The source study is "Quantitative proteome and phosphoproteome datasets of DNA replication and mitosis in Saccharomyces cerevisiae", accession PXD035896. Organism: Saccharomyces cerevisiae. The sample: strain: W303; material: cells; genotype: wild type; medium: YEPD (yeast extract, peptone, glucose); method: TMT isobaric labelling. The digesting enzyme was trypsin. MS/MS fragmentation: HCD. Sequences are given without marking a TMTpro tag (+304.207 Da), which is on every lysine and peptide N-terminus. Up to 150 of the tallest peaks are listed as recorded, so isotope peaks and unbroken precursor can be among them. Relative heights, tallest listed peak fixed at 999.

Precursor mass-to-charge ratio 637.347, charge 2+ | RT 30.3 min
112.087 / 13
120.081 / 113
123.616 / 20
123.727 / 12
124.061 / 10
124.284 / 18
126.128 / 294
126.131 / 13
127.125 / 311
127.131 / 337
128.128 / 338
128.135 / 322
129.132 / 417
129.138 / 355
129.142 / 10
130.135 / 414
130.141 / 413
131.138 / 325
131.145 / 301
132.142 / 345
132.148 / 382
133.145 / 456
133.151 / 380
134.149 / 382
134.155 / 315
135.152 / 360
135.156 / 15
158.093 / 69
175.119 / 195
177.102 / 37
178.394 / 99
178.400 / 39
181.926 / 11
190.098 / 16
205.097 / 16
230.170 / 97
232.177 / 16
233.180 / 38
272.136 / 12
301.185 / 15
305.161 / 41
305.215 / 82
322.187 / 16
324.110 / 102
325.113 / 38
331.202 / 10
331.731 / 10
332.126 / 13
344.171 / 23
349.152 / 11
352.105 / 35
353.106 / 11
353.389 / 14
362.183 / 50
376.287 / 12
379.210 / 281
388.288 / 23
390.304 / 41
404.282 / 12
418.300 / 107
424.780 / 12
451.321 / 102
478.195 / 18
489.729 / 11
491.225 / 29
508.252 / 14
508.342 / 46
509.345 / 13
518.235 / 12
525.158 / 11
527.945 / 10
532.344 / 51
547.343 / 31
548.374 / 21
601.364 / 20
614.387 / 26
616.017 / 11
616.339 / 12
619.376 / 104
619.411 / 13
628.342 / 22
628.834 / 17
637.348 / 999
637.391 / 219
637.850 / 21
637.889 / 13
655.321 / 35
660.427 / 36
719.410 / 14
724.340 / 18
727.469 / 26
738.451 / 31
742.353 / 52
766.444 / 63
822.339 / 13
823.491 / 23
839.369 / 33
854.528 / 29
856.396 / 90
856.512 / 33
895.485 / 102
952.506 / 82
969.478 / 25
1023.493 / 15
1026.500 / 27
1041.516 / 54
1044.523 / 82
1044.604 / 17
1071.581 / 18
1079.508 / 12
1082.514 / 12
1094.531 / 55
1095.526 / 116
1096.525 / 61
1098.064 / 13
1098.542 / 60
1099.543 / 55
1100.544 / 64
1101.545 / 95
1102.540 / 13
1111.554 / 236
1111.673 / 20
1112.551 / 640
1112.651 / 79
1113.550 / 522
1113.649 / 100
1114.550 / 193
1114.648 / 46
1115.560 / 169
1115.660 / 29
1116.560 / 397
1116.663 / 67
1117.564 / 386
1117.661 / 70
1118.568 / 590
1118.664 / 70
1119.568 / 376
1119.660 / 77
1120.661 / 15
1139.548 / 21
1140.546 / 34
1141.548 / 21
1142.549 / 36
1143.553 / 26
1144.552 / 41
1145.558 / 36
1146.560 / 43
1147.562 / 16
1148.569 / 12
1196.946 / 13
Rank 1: LNSFEGFR
Estimated probability: 0.99
Other possibilities: -
PTMs: only the fixed ones
Molecular formula: C52[13C]7H89N13[15N]2O16
Theoretical neutral mass: 1272.6787 Da
Matched intensity: 58%
Backbone bonds with an ion: 7 of 7
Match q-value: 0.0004
Species: Saccharomyces cerevisiae
Observed mass: 1272.679 Da
Ions assigned: imm. R-NH3 at 112.087 | imm. F at 120.081 | reporter ion at 126.128 | reporter ion at 126.131 | reporter ion at 127.125 | reporter ion at 127.131 | reporter ion at 128.128 | reporter ion at 128.135 | reporter ion at 129.132 | reporter ion at 129.138 | reporter ion at 129.142 | reporter ion at 130.135 | reporter ion at 130.141 | reporter ion at 131.138 | reporter ion at 131.145 | reporter ion at 132.142 | reporter ion at 132.148 | reporter ion at 133.145 | reporter ion at 133.151 | reporter ion at 134.149 | reporter ion at 134.155 | reporter ion at 135.152 | reporter ion at 135.156 | y1-NH3 at 158.093 | y1 at 175.119 | y2-NH3 at 305.161 | intact tag at 305.215 | y2 at 322.187 | int NSF at 349.152 | y3-NH3 at 362.183 | y3 at 379.210 | a1 at 390.304 | b1 at 418.300 | int NSFE at 478.195 | y4-NH3 at 491.225 | y4 at 508.252 | b2 at 532.344 | b3-H2O at 601.364 | b3 at 619.376 | prec-H2O++ at 628.342 | prec-NH3++ at 628.834 | prec++ at 637.348 | prec++ M+1 at 637.850 | y5 at 655.321 | y6-H2O at 724.340 | a4 at 738.451 | y6 at 742.353 | b4 at 766.444 | y7-NH3 at 839.369 | y7 at 856.396 | b5 at 895.485 | b6 at 952.506